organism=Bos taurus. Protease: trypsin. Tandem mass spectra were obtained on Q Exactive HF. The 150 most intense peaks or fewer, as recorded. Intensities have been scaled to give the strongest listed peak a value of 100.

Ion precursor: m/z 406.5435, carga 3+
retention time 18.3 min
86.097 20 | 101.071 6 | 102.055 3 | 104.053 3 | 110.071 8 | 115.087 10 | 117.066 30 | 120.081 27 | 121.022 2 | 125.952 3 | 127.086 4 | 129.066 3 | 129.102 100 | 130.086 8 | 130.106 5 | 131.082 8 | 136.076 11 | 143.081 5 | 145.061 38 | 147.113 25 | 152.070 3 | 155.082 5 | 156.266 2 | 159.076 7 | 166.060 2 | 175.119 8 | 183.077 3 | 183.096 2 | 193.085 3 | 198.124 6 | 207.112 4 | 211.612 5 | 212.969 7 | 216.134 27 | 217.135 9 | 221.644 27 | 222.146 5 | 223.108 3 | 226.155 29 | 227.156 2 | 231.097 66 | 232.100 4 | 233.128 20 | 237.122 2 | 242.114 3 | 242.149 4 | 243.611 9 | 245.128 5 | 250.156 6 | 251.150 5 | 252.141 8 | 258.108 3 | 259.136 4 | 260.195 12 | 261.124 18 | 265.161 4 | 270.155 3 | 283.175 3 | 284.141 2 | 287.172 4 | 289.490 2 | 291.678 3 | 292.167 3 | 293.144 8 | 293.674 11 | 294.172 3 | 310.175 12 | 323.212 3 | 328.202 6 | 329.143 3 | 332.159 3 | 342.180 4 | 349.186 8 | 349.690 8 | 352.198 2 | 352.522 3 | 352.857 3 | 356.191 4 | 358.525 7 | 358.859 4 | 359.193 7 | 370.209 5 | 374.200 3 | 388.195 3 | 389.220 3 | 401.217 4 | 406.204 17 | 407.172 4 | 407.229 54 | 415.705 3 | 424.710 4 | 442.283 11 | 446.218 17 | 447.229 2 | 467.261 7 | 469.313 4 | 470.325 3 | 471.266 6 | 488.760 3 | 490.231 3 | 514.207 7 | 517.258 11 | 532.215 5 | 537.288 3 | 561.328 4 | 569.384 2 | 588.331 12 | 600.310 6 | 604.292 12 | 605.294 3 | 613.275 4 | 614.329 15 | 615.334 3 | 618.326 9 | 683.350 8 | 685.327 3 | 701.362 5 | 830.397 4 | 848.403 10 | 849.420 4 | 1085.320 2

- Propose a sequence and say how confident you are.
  {"SGPKPFSASKPD": "99%"}

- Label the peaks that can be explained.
  231.097 → y2
359.193 → y3
446.218 → y4
517.258 → y5
259.136 → y5++
604.292 → y6
424.710 → y8++
488.760 → y9++
537.288 → y10++
358.525 → y10+++
145.061 → b2
242.114 → b3
370.209 → b4
467.261 → b5
614.329 → b6
701.362 → b7
830.397 → y8-H2O
415.705 → y8-H2O++
352.198 → b4-H2O
683.350 → b7-H2O
342.180 → b7-H2O++
117.066 → a2
283.175 → int(GPK)
287.172 → int(ASK)
332.159 → int(PFS)
374.200 → int(SASK)
490.231 → int(PFSAS)
618.326 → int(PFSASK)
120.081 → imm F
232.100 → y2 13C
358.859 → y10+++ 13C
605.294 → y6 13C
615.334 → b6 13C